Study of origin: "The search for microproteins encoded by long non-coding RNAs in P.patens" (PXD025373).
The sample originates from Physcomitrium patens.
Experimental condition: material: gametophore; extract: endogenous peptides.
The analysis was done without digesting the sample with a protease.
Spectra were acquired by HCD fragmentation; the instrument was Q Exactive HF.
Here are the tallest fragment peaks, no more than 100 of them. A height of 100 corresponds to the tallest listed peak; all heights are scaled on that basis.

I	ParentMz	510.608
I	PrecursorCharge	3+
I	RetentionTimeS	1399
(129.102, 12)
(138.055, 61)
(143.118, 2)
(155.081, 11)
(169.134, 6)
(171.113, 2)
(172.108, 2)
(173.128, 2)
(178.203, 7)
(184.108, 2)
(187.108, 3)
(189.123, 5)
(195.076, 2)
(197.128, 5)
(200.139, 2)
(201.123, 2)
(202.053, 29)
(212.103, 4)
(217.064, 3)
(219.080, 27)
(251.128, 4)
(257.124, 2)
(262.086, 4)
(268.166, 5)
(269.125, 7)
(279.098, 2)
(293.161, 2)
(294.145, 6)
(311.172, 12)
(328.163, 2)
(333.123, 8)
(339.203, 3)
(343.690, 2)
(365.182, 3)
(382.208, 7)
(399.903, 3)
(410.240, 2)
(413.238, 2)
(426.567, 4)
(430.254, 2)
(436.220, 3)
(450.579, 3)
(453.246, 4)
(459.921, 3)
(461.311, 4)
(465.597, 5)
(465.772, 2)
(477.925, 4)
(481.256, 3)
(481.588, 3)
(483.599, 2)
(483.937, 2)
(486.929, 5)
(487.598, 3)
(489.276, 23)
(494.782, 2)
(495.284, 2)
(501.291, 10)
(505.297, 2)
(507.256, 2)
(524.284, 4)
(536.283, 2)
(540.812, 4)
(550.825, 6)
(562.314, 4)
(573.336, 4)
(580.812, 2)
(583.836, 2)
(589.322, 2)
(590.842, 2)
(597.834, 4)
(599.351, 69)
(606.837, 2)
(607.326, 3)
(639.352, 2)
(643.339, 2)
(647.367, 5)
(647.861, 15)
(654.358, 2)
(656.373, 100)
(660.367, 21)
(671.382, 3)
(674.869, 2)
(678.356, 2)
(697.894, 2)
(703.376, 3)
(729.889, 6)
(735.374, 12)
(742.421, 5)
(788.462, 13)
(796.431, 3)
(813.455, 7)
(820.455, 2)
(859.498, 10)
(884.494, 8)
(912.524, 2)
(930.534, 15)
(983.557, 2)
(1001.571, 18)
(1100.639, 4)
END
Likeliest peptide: AM(ox)NPVAAAKSKAGQAV, high
Formula: C64H112N20O21S
Share of listed intensity explained: 64%
Bonds covered: 12 of 15
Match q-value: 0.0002
Protein: Uncharacterized protein (LOC112291085, A9RXR2)
Protein positions: 87-102
Measured neutral mass: 1528.802 Da
Stretches of unproven order: K11-G13, A15-V16
Ion assignments: 155.081 (b2-CH4SO) | 169.134 (internal PV-CO) | 171.113 (y2-H2O) | 184.108 (internal NP-CO) | 189.123 (y2) | 197.128 (internal PV) | 200.139 (internal AK) | 212.103 (internal NP) | 219.080 (b2) | 257.124 (internal AGQ) | 262.086 (internal M(ox)N) | 268.166 (internal PVA) | 269.125 (b3-CH4SO) | 311.172 (internal NPV) | 328.163 (internal AGQA) | 333.123 (b3) | 339.203 (internal PVAA) | 382.208 (internal NPVA) | 399.903 (y13^3) | 410.240 (internal PVAAA) | 430.254 (y9^2) | 465.772 (y10^2) | 486.929 (y15^3) | 489.276 (precursor-CH4SO^3) | 501.291 (y11^2) | 536.283 (b6-CH4SO) | 550.825 (y12^2) | 573.336 (y6) | 590.842 (y13-NH3^2) | 599.351 (y13^2) | 607.326 (b13^2) | 643.339 (y7-NH3) | 647.367 (y14-H2O^2) | 647.861 (y14-NH3^2) | 656.373 (y14^2) | 660.367 (y7) | 678.356 (b8-CH4SO) | 697.894 (y15-CH4SO^2) | 729.889 (y15^2) | 788.462 (y8) | 859.498 (y9) | 912.524 (y10-H2O) | 930.534 (y10) | 983.557 (y11-H2O) | 1001.571 (y11) | 1100.639 (y12)